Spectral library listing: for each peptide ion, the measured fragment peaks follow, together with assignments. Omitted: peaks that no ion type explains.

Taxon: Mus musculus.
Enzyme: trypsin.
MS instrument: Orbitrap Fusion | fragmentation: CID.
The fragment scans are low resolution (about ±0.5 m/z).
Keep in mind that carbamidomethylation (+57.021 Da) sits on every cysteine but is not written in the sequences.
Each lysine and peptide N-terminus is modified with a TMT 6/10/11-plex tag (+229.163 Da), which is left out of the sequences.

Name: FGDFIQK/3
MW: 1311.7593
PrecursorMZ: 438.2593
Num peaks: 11
252.69 26 y(2)++
376.29 53 y(1)
377.41 14 y(1) isotope
405.19 29 b(5)++
487.35 16 y(2)-NH3
504.43 100 y(2)
505.50 8 y(2) isotope
696.41 77 b(4)
697.46 4 b(4) isotope
809.49 34 b(5)
810.33 4 b(5) isotope
How sure: 95%

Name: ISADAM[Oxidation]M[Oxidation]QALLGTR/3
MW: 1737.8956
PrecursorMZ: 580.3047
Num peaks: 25
276.26 16 y(2)
315.37 9 a(1)
333.32 100 y(3)
446.33 47 y(4)
453.37 4 y(8)++
491.33 8 b(7)++
526.91 4 y(9)++
555.44 14 b(8)++
559.40 35 y(5)
560.47 8 y(5) isotope
562.53 7 y(10)++
590.94 35 b(9)++
612.53 8 y(6)-H2O
616.58 10 b(4)
630.51 31 y(6)
647.48 44 b(10)++
687.58 15 b(5)
704.01 41 b(11)++
732.48 12 b(12)++
758.62 8 y(7)
782.97 15 b(13)++
834.54 10 b(6)
905.66 12 y(8)
906.73 4 y(8) isotope
1180.71 7 b(9)
How sure: 99%

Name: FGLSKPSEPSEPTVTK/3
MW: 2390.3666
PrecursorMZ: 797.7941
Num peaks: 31
376.38 13 y(1)
434.45 6 b(2)
477.41 18 y(2)
478.50 7 y(2) isotope
496.64 26 b(5)++
519.52 4 a(3)
547.45 11 b(3)
576.47 6 y(3)
634.56 6 b(4)
653.10 100 b(8)++
677.55 7 y(4)
701.67 8 b(9)++
744.88 10 b(10)++
757.48 8 y(5)-NH3
758.38 4 y(5)-NH3 isotope
774.63 78 y(5)
775.61 33 y(5) isotope
792.11 16 precursor-H2O+++
809.73 39 b(11)++
879.73 6 y(12)++
903.72 5 y(6)
908.75 4 b(13)++
923.31 12 y(13)++
990.75 5 y(7)
991.80 17 b(5)
992.72 8 b(5) isotope
1087.81 58 y(8)
1304.91 9 b(8)
1305.97 5 b(8) isotope
1400.94 14 y(11)
1617.98 4 b(11)
How sure: 99%